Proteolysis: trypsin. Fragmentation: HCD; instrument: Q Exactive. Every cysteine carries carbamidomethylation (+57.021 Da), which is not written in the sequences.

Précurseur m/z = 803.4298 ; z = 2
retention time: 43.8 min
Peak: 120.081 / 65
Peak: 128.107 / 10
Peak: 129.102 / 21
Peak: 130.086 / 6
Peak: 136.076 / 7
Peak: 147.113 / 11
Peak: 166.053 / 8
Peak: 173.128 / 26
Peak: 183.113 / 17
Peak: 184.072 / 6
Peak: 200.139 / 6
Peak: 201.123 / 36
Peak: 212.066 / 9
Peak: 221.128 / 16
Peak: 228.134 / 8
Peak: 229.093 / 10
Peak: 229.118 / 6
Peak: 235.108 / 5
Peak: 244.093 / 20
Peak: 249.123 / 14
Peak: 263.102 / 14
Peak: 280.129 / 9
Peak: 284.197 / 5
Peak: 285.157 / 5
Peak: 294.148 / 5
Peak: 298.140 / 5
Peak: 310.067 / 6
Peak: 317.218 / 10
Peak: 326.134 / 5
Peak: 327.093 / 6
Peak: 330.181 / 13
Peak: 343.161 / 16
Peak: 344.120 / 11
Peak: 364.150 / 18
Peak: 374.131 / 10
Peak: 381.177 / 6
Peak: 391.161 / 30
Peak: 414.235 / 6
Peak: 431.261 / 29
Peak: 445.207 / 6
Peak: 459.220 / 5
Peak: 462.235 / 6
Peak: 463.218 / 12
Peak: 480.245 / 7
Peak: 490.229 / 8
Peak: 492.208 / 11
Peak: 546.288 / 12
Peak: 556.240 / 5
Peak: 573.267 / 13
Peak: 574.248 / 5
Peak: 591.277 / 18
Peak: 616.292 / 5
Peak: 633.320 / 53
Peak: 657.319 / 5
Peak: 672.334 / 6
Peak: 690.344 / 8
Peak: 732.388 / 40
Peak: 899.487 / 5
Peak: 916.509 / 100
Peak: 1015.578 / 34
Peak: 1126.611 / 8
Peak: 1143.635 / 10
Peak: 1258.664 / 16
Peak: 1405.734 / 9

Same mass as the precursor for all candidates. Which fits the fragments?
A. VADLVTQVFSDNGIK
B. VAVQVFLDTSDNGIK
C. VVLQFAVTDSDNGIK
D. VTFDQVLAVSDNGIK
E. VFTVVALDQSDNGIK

Choice D, VTFDQVLAVSDNGIK. b and y ion matches: 5 for A, 5 for B, 5 for C, 15 for D and 6 for E.

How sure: 99%
Peaks accounted for:
| m/z | ion |
|---|---|
| 120.081 | Imm-F |
| 129.102 | y1-H2O+ |
| 130.086 | y1-NH3+ |
| 147.113 | y1+ |
| 173.128 | a2+ |
| 183.113 | b2-H2O+ |
| 200.139 | internal-QV-CO |
| 201.123 | b2+ |
| 221.128 | internal-TF-CO |
| 228.134 | internal-QV |
| 235.108 | internal-FD-CO |
| 244.093 | internal-DQ |
| 249.123 | internal-TF |
| 263.102 | internal-FD |
| 284.197 | internal-VLA |
| 285.157 | internal-NGI |
| 317.218 | y3+ |
| 330.181 | b3-H2O+ |
| 343.161 | internal-DQV |
| 364.150 | internal-TFD |
| 374.131 | internal-SDNG |
| 391.161 | internal-FDQ |
| 414.235 | y4-NH3+ |
| 431.261 | y4+ |
| 445.207 | b4-H2O+ |
| 463.218 | b4+ |
| 490.229 | internal-FDQV |
| 492.208 | internal-TFDQ |
| 546.288 | y5+ |
| 573.267 | b5-H2O+ |
| 574.248 | b5-NH3+ |
| 591.277 | b5+ |
| 616.292 | y6-NH3+ |
| 633.320 | y6+ |
| 672.334 | b6-H2O+ |
| 690.344 | b6+ |
| 732.388 | y7+ |
| 899.487 | y9-NH3+ |
| 916.509 | y9+ |
| 1015.578 | y10+ |
| 1126.611 | y11-NH3+ |
| 1143.635 | y11+ |
| 1258.664 | y12+ |
| 1405.734 | y13+ |